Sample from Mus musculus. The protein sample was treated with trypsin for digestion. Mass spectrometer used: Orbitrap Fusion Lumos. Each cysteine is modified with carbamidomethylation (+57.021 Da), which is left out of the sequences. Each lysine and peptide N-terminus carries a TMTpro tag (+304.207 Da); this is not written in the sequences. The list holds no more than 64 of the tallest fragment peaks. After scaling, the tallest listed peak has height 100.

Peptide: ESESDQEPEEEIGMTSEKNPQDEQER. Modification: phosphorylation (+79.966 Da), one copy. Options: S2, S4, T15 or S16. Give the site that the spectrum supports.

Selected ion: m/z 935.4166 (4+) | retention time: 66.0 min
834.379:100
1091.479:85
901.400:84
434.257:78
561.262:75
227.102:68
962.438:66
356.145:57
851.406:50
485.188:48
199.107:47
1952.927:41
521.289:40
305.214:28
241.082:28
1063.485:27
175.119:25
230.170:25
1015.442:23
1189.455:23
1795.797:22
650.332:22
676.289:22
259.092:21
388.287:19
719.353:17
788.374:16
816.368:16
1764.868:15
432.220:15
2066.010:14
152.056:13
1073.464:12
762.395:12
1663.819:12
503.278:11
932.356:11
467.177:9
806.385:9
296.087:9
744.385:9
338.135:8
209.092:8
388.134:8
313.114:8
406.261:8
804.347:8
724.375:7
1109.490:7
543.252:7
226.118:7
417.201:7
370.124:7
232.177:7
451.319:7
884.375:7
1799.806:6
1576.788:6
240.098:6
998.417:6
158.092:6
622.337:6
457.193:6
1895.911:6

Looking at b2 at 521.289, b3 at 650.332 and y24+++ at 1073.464, the match is with S4, not with S2. S4, not T15, is consistent with b7 at 1189.455, y12 at 1764.868 and y14 at 1952.927. The assignment to S4 agrees with b7 at 1189.455, y12 at 1764.868 and y14 at 1952.927, while the assignment to S16 does not. The peptide is ESES[+79.9663]DQEPEEEIGMTSEKNPQDEQER, with the modification on S4.

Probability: 99%
Peak annotations:
m/z 834.38: b5-H3PO4
m/z 1091.48: b7-H3PO4
m/z 901.40: y7
m/z 434.26: b1
m/z 561.26: y4
m/z 227.10: internal-EP
m/z 962.44: b6-H3PO4
m/z 356.15: internal-EPE
m/z 485.19: internal-EPEE
m/z 199.11: internal-EP-CO
m/z 1952.93: y14
m/z 521.29: b2
m/z 305.21: intact tag
m/z 241.08: internal-EE-H2O
m/z 175.12: y1
m/z 1015.44: y8
m/z 1189.46: b7
m/z 650.33: b3
m/z 676.29: y5
m/z 259.09: internal-EE
m/z 719.35: b4-H3PO4
m/z 1764.87: y12
m/z 432.22: y3
m/z 2066.01: y15
m/z 1073.46: y24+++
m/z 1663.82: y11
m/z 503.28: b2-H2O
m/z 932.36: b5
m/z 338.14: internal-EPE-H2O
m/z 209.09: internal-EP-H2O
m/z 388.13: internal-EEE
m/z 406.26: a1
m/z 804.35: y6
m/z 724.38: y9++
m/z 543.25: y4-H2O
m/z 226.12: internal-PQ
m/z 370.12: internal-EEE-H2O
m/z 884.38: y7-NH3
m/z 1576.79: y10
m/z 998.42: y8-NH3
m/z 158.09: y1-NH3
m/z 622.34: a3
m/z 1895.91: y13